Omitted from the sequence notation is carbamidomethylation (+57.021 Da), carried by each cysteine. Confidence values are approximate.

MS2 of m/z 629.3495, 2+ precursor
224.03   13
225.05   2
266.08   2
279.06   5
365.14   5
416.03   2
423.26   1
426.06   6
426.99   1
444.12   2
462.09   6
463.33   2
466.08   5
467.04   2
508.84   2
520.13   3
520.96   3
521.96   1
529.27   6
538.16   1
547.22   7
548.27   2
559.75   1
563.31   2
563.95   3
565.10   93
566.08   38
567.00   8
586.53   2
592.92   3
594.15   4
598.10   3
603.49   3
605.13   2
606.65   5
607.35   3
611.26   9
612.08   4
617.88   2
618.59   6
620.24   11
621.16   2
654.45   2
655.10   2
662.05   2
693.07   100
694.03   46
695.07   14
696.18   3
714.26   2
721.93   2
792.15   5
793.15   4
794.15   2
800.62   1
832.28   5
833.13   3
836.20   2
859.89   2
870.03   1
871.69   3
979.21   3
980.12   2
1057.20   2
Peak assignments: 693.07 -> y6 | 565.10 -> b6 | 694.03 -> y6 13C | 566.08 -> b6 13C | 620.24 -> parent-H2O^2 | 547.22 -> b6-H2O | 426.06 -> y3 | 832.28 -> b9 | 792.15 -> y7 | 466.08 -> b5 | 279.06 -> y2 | 833.13 -> b9 13C | 979.21 -> b10 | 548.27 -> b6-H2O 13C | 662.05 -> b7 | 980.12 -> b10 13C | 467.04 -> b5 13C | 426.99 -> y3 13C
ID: TVPPAVPGIM(+15.99)FL, almost certain, 98%
Theoretical neutral mass: 1256.6839 Da
Precursor error: +0.4 ppm
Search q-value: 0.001
Specificity: one end was not made by the enzyme

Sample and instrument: The peptides come from proteins digested with trypsin. The experiment used CID for fragmentation. Fragment tolerance: 0.5 m/z.